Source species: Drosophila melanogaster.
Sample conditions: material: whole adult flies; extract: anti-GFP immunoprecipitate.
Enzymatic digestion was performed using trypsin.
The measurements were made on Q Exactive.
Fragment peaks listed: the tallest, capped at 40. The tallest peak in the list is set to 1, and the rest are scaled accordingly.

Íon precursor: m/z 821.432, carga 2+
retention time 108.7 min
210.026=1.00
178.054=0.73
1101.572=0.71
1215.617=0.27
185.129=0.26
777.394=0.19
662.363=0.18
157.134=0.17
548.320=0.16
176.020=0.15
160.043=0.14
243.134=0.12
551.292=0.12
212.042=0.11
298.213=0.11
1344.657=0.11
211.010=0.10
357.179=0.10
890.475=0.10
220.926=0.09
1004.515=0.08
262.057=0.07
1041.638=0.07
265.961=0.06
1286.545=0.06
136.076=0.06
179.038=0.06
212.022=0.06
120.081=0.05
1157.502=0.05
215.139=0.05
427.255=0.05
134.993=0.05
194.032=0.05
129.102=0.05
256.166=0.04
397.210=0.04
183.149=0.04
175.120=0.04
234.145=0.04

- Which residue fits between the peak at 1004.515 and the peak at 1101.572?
  With a residue mass of 97.053, proline (P) matches the gap of 97.057.

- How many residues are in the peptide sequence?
  Its length is 14 residues.

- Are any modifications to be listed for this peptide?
  None.

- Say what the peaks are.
  136.076 immonium Y, 157.134 a2+, 175.120 y1+, 185.129 b2+, 215.139 internal LE-CO, 243.134 internal LE, 298.213 b3+, 357.179 internal LEN, 427.255 b4+, 548.320 y4+, 551.292 y9++, 662.363 y5+, 777.394 y6+, 890.475 y7+, 1004.515 y8+, 1101.572 y9+, 1215.617 y10+, 1344.657 y11+

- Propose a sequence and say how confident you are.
  AILENPNIDNPYLR (very strong, 99%)

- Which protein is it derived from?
  Transcription initiation factor TFIID subunit 8 (Taf8, Q9VWY6), residues 273 to 286.

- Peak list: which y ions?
  y1, y4, y5, y6, y7, y8, y9, y10 and y11.

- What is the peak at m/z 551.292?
  m/z 551.292 corresponds to y9++, i.e. the last 9 residues (PNIDNPYLR), charge 2+.

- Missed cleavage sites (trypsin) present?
  Count: 0.